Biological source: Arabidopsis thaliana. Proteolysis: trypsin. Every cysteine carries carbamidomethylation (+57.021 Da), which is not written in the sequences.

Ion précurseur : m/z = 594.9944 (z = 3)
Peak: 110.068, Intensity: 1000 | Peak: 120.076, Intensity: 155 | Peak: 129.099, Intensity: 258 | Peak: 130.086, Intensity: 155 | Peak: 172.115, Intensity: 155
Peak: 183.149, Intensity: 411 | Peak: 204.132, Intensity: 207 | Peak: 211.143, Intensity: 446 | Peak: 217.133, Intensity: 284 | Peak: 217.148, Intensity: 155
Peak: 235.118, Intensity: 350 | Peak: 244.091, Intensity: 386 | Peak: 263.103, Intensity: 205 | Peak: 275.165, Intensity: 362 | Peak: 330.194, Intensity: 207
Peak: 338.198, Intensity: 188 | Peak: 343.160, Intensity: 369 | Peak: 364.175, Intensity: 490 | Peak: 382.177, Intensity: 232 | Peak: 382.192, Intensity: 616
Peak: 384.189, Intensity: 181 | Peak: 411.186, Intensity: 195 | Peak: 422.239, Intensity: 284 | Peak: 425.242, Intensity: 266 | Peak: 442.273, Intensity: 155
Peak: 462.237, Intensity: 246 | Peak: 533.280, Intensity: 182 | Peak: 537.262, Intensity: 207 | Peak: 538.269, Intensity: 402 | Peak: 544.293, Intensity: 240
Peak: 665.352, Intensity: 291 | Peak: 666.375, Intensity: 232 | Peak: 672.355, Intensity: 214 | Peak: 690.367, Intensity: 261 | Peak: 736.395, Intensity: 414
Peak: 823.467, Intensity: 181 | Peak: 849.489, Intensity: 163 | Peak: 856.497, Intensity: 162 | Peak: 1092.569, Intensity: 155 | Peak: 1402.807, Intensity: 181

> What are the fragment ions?
ion	m/z
y2	204.132
y3	275.165
y4	422.239
y5	537.262
y6	665.352
y7	736.395
y8	849.489
y8^2+	425.242
y10	1092.569
b3	382.192
y1-NH3	130.086
y10-NH3^2+	538.269
b3-H2O	364.175
b12-H2O^2+	672.355
a2	217.133
internal VDQ	343.160
internal PIVDQL	666.375
imm(H)	110.068

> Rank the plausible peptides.
#1 MIHPIVDQLAKDFAGK 0.99

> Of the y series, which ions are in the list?
y2, y3, y4, y5, y6, y7, y8 and y10.